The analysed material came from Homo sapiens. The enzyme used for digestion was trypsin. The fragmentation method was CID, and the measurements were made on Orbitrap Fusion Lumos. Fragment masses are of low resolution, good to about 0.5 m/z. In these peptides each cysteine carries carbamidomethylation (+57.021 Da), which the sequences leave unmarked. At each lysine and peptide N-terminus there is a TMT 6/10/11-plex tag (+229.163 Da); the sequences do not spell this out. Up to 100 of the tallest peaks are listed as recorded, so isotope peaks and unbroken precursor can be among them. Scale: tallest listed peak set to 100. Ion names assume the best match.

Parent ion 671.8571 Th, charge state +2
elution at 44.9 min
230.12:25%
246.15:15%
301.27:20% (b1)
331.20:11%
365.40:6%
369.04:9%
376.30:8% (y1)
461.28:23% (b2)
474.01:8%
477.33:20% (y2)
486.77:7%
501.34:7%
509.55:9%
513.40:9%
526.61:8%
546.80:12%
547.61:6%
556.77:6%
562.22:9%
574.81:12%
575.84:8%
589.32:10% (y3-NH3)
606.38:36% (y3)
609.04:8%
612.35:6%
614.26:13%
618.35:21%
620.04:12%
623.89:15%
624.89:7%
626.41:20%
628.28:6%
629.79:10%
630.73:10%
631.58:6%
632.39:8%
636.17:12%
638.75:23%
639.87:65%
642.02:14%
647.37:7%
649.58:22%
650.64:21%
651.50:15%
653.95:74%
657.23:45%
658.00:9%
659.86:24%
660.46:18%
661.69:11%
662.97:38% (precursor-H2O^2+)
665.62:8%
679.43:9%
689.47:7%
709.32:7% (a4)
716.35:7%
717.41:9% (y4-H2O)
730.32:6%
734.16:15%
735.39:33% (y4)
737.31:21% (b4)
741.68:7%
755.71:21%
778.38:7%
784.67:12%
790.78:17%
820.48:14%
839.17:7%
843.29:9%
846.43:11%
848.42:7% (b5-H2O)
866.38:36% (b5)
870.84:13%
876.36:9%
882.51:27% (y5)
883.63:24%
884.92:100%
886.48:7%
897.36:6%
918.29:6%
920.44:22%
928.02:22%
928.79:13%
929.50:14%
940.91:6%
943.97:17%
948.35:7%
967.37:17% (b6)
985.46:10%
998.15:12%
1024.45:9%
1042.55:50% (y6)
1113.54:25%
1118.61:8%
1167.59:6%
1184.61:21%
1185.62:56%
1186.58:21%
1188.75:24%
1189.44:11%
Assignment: ACFEETK
Posterior probability: 99%
Modifications: only the fixed ones | Precursor error: -0.6 ppm | Intensity explained: 22% | Protein's organism: Homo sapiens | Neutral mass: 1341.700 Da